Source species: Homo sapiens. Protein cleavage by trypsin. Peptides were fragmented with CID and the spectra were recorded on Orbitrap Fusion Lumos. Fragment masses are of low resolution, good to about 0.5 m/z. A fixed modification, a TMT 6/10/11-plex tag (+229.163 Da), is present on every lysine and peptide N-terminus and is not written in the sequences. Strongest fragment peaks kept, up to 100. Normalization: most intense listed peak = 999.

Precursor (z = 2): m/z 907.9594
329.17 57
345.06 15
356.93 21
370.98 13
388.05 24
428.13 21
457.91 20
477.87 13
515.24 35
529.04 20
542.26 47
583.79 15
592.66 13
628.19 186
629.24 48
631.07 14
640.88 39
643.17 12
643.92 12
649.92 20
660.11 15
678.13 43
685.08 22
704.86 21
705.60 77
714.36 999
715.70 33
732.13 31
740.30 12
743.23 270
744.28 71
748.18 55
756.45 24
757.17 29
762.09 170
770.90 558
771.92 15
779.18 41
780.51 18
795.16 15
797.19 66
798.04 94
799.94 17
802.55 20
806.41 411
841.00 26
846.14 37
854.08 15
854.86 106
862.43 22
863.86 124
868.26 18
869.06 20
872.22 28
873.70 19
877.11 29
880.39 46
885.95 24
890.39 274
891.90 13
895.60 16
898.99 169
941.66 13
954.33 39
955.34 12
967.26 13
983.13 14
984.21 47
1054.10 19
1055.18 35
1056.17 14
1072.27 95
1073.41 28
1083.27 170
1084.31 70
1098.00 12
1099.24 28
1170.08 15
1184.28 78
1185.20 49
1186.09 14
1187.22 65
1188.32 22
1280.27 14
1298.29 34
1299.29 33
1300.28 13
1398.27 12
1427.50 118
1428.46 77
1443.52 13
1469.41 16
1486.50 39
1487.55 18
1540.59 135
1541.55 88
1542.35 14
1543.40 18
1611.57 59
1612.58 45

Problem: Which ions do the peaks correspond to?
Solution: 388.05 -> y4, 631.07 -> y6, 732.13 -> y7, 1072.27 -> y10, 1187.22 -> y11, 1486.50 -> y13, 329.17 -> b1, 515.24 -> b2, 628.19 -> b3, 743.23 -> b4, 954.33 -> b6, 1083.27 -> b7, 1184.28 -> b8, 1427.50 -> b10, 1540.59 -> b11, 1611.57 -> b12, 1055.18 -> y10-NH3, 898.99 -> precursor-H2O++, 629.24 -> b3 M+1, 744.28 -> b4 M+1, 955.34 -> b6 M+1, 1056.17 -> y10-NH3 M+1, 1073.41 -> y10 M+1, 1084.31 -> b7 M+1, 1185.20 -> b8 M+1, 1188.32 -> y11 M+1, 1428.46 -> b10 M+1, 1487.55 -> y13 M+1, 1541.55 -> b11 M+1, 1612.58 -> b12 M+1

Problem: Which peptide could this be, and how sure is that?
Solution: VWLDPNETNEIANA (almost certain, 99%)

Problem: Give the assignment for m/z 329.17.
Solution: m/z 329.17 is labelled b1, which refers to the first residue (V), charge 1+.